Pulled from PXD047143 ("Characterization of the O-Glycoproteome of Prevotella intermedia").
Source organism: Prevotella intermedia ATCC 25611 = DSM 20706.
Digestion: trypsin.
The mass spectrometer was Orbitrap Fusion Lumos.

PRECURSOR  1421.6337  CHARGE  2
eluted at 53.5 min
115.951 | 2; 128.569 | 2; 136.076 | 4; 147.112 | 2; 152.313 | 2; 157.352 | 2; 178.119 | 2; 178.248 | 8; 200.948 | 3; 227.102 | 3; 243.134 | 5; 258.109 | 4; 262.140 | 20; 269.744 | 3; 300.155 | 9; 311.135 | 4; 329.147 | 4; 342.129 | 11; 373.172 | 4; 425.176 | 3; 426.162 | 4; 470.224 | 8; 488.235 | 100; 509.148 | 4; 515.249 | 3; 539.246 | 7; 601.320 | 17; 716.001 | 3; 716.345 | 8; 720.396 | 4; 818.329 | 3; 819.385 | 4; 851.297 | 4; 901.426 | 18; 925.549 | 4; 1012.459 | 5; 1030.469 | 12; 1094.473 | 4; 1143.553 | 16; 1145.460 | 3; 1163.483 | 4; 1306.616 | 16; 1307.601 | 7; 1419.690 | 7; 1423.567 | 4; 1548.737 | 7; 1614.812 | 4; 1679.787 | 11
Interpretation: IEGAANYDDDVMELYLEGQDIPEDK, near certain
Mods: none
Theoretical neutral mass: 2841.2539 Da
Bonds covered: 14 of 24
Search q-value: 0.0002
Protein: Elongation factor G (fusA, A0A0S3UJJ2)
Taxon: Prevotella intermedia
Peptide ends: one end was not made by the enzyme
Assignments:
m/z 136.076: Imm-Y
m/z 147.112: y1+
m/z 227.102: int. PE
m/z 243.134: b2+
m/z 258.109: int. EGA
m/z 262.140: y2+
m/z 300.155: b3+
m/z 329.147: int. EGAA
m/z 342.129: int. PED
m/z 373.172: y3-H2O+
m/z 470.224: y4-H2O+
m/z 488.235: y4+
m/z 509.148: int. YDDD
m/z 539.246: b6-NH3+
m/z 601.320: y5+
m/z 716.345: y6+
m/z 901.426: y8+
m/z 1012.459: y9-H2O+
m/z 1030.469: y9+
m/z 1143.553: y10+
m/z 1163.483: b11+
m/z 1306.616: y11+
m/z 1419.690: y12+
m/z 1423.567: b13+
m/z 1548.737: y13+
m/z 1679.787: y14+